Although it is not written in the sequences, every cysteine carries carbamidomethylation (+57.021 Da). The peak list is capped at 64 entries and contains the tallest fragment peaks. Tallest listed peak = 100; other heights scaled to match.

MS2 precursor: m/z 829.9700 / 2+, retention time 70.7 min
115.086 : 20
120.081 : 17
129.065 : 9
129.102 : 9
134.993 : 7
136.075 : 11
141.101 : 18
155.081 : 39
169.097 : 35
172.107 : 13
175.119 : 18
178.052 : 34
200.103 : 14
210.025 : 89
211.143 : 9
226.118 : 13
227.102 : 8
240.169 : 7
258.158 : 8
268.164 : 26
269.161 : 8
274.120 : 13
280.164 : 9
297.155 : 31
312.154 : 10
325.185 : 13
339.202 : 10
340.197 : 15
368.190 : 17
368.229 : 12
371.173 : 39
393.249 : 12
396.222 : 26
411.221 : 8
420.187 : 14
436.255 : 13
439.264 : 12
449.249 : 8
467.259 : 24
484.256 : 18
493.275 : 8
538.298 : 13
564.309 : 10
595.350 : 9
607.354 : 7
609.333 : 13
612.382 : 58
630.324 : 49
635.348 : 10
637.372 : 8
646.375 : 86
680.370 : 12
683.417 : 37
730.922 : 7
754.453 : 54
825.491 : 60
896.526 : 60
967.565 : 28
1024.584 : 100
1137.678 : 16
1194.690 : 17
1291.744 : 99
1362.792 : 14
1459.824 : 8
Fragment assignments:
ion	m/z
y12	1024.584
y15	1291.744
y15²⁺	646.375
y10	896.526
y9	825.491
y6	612.382
y8	754.453
int. PG	155.081
y7	683.417
int. AP	169.097
b4	297.155
y11	967.565
int. PGLGA	396.222
int. PGL	268.164
int. PGLGAA	467.259
y1	175.119
int. AP-CO	141.101
y14	1194.690
b5	368.190
y13	1137.678
a5	340.197
y16	1362.792
b3	200.103
int. PGLG	325.185
int. APG	226.118
a3	172.107
int. PAPGL	436.255
b8	635.348
int. APGL	339.202
b2	129.065
y6-NH3	595.350
y17	1459.824
a4	269.161
int. PAPGLG	493.275
a8	607.354
Leading candidate: GAAPAPGLGAAAAAPGALVR
Est. probability: 99%
Modified residues: none | Monoisotopic mass: 1657.9264 Da | Error: -0.6 ppm | Cleavages seen: 14 of 19 | Protein match: Beta-1,3-N-acetylglucosaminyltransferase lunatic fringe (LFNG, Q8NES3) | Residues: 50-69 | Organism: Homo sapiens | Order not fixed by the main ion series: G1-A2, P15-V19

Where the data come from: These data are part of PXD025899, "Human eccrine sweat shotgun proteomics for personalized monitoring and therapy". The analysed material came from Homo sapiens. Protein cleavage by trypsin. Instrument: Q Exactive Plus, HCD.